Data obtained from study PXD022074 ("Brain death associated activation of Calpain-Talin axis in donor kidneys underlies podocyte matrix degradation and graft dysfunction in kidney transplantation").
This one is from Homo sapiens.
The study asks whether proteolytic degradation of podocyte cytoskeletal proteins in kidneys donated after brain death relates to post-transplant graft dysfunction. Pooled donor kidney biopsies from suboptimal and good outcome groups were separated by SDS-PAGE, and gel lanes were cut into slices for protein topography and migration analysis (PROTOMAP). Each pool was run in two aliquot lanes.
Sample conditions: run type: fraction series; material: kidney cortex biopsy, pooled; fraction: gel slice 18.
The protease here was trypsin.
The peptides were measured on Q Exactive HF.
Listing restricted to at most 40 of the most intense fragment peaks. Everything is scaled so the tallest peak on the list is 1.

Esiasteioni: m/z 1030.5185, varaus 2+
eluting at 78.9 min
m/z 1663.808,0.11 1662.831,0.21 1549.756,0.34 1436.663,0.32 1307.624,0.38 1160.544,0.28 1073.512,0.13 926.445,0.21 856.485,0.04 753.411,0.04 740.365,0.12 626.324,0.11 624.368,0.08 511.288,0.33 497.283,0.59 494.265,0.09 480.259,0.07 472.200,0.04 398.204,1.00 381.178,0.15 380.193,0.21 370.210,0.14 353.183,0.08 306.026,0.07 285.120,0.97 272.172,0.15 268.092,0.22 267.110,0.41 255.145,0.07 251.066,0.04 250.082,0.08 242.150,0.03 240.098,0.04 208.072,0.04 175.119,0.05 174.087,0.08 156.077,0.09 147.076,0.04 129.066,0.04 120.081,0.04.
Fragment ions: y1 +R 175.119 | y2 +P 272.172 | y4 +PQ 497.283 | y5 +E 626.324 | y6 +N 740.365 | y7 +W 926.445 | y8 +F 1073.512 | y9 +S 1160.544 | y10 +F 1307.624 | y11 +E 1436.663 | y12 +L 1549.756 | y13 +L 1662.831 | b2 +[+42.0106]-NQ 285.120 | b3 +L 398.204 | b4 +L 511.288 | b5 +L 624.368 | b6 +E 753.411 | y2-NH3 255.145 | y4-NH3 480.259 | b2-H2O 267.110 | b2-NH3 268.092 | b3-H2O 380.193 | b3-NH3 381.178 | b4-NH3 494.265 | a1 129.066 | a3 370.210 | int QL 242.150 | Imm-F 120.081
Peptide call: [+42.0106]-NQLLLEFSFWNEPQPR, 75%
Observed mass: 2059.022 Da